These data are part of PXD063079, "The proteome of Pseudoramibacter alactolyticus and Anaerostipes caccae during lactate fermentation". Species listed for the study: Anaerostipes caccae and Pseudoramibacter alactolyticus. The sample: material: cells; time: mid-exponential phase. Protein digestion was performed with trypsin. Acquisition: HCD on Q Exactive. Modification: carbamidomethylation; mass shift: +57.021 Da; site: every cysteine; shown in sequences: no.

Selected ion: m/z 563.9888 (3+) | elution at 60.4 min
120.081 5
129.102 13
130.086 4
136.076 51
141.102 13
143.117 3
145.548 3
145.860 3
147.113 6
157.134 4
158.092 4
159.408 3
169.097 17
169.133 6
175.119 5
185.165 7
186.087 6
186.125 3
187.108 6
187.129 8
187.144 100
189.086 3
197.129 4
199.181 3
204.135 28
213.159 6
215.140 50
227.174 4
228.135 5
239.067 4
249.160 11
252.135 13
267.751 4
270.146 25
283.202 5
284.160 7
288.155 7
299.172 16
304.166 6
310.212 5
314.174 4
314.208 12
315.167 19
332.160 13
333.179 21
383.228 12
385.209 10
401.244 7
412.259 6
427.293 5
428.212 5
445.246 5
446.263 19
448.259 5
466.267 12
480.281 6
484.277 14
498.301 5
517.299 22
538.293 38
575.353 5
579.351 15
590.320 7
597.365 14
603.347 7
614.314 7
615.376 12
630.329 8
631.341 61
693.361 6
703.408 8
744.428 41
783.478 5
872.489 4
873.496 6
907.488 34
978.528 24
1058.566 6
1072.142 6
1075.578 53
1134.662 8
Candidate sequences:
* TLVSTLPAYLNALEGK (prob. 99%)
PTMs: none | Monoisotopic mass: 1688.9349 Da | Mass error: +5.7 ppm | Share of listed intensity explained: 79% | Bond coverage: 13 of 15 | Taxon: Anaerostipes caccae | Observed mass: 1688.945 Da | Residues the ladder does not order: T1-L2, T5-L6
Interpreted peaks: 129.102: y1-H2O, 130.086: y1-NH3, 136.076: immonium Y, 141.102: internal-PA-CO, 147.113: y1, 158.092: internal-NA-CO, 169.097: internal-PA, 185.165: internal-LV-CO, 186.087: internal-NA, 186.125: y2-H2O, 187.108: y2-NH3, 187.144: a2, 189.086: internal-ST, 197.129: b2-H2O, 204.135: y2, 213.159: internal-LV, 215.140: b2, 228.135: internal-LN, 270.146: internal-VST-H2O, 288.155: internal-VST, 299.172: internal-LNA, 314.174: internal-ALE, 314.208: b3, 315.167: y3-H2O, 332.160: internal-PAY, 333.179: y3, 383.228: b4-H2O, 401.244: b4, 412.259: internal-LNAL, 428.212: internal-NALE, 445.246: y8-H2O^2+, 446.263: y4, 484.277: b5-H2O, 517.299: y5, 538.293: y10^2+, 597.365: b6-H2O, 614.314: y6-NH3, 615.376: b6, 630.329: internal-PAYLNA, 631.341: y6, 744.428: y7, 907.488: y8, 978.528: y9, 1058.566: y10-NH3, 1075.578: y10